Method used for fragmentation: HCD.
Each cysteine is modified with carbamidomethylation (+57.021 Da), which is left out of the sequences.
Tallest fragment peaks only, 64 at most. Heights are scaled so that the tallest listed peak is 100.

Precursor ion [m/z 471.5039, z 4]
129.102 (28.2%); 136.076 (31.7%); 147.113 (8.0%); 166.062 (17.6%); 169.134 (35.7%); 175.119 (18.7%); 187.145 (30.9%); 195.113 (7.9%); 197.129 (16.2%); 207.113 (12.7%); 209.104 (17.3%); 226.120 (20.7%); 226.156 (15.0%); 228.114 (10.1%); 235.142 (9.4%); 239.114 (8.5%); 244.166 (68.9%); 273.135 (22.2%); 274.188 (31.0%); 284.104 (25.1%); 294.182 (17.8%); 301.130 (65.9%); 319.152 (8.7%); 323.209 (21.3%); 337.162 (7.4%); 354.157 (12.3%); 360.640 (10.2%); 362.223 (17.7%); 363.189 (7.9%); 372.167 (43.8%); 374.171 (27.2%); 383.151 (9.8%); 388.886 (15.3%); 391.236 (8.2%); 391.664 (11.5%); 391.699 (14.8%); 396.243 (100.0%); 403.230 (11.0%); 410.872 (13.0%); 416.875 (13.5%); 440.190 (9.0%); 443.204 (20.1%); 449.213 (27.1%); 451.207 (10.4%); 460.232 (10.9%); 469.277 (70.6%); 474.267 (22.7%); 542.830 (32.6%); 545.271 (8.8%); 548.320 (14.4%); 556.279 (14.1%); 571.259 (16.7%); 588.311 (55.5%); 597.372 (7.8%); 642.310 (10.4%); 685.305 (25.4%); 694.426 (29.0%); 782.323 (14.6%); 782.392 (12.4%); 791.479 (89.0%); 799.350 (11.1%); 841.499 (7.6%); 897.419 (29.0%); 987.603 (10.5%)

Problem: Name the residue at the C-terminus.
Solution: Lysine, written K.

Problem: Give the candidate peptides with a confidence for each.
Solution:
1. AYHAQNNPPVPPKPQPK 0.99

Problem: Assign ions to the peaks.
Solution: y7^2 = 396.24; y7 = 791.48; y4 = 469.28; y2 = 244.17; int. YH = 301.13; b3 = 372.17; int. PV-CO = 169.13; y10^2 = 542.83; imm. Y = 136.08; y6 = 694.43; y1-H2O = 129.10; b6 = 685.31; int. YH-CO = 273.14; int. PPK = 323.21; int. PQ = 226.12; b4 = 443.20; int. PPV = 294.18; y10^3 = 362.22; int. HA = 209.10; b5 = 571.26; int. PV = 197.13; y2-H2O = 226.16; b7-NH3 = 782.32; int. PPKPQ = 548.32; a2 = 207.11; b3-H2O = 354.16; b7-NH3^2 = 391.66; b7 = 799.35; y9 = 987.60; int. HAQN = 451.21; y4^2 = 235.14; b8-NH3^2 = 440.19; int. PPVP = 391.24; y1 = 147.11; int. PP = 195.11; y5 = 597.37; int. HAQ = 337.16

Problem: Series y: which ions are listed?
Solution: y1, y2, y4, y5, y6, y7, y9 and y10.